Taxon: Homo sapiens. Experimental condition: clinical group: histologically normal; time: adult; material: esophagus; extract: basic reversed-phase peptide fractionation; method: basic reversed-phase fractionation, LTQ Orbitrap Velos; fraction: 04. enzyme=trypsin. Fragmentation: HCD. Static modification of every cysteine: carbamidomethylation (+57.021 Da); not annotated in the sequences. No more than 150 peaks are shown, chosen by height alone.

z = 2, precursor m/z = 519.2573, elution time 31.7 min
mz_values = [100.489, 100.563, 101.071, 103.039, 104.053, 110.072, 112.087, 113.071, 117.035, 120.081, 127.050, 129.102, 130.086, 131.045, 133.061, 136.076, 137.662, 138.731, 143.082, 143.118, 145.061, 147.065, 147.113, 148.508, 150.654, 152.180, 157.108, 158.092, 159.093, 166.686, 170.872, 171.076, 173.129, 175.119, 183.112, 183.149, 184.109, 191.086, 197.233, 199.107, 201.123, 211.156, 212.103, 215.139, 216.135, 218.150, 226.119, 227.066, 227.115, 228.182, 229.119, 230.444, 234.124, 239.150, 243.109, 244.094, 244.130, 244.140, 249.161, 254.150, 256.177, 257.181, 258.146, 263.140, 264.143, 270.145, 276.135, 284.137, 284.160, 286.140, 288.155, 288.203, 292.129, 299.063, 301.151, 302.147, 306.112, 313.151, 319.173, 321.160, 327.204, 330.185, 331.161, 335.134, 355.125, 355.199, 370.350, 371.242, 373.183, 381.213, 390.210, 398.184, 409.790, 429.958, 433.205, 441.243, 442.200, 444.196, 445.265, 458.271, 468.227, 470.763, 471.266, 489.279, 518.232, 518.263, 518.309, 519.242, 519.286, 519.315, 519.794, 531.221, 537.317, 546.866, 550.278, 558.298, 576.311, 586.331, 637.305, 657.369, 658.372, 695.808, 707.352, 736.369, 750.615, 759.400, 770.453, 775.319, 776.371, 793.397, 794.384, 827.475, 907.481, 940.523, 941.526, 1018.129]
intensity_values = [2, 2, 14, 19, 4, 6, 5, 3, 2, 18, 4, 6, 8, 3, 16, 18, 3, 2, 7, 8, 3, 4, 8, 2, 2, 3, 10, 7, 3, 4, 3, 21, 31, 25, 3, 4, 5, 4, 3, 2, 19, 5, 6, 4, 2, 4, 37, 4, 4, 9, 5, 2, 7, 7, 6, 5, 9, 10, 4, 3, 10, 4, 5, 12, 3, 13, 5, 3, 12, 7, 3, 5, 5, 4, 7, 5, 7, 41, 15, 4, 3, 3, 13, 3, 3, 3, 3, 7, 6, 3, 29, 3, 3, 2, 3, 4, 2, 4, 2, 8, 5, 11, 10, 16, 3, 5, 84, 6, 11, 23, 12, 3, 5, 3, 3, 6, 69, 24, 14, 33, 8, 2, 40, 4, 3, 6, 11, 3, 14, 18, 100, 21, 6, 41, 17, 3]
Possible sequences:
- [+43.0058]-SISMSVAGSR (prob. 99%)
Modifications: carbamylation on the N-terminus | Elemental formula: C40H72N14O16S | Bond coverage: 8 of 9 | Species: Homo sapiens | Neutral mass: 1036.500 Da
Ions assigned: [(175.119, "y_1"), (319.173, "y_3"), (390.210, "y_4"), (489.279, "y_5"), (576.311, "y_6"), (707.352, "y_7"), (794.384, "y_8"), (131.045, "b_1"), (244.130, "b_2"), (331.161, "b_3"), (157.108, "y_1-H2O"), (158.092, "y_1-NH3"), (244.140, "y_2-H2O"), (302.147, "y_3-NH3"), (373.183, "y_4-NH3"), (558.298, "y_6-H2O"), (226.119, "b_2-H2O"), (313.151, "b_3-H2O"), (444.196, "b_4-H2O"), (531.221, "b_5-H2O"), (216.135, "a_2"), (127.050, "GS-H2O internal"), (145.061, "GS internal"), (173.129, "IS-CO internal"), (183.112, "IS-H2O internal"), (201.123, "IS internal"), (258.146, "SVA internal"), (306.112, "SMS internal"), (104.053, "imm(M)"), (112.087, "imm(R-NH3)")]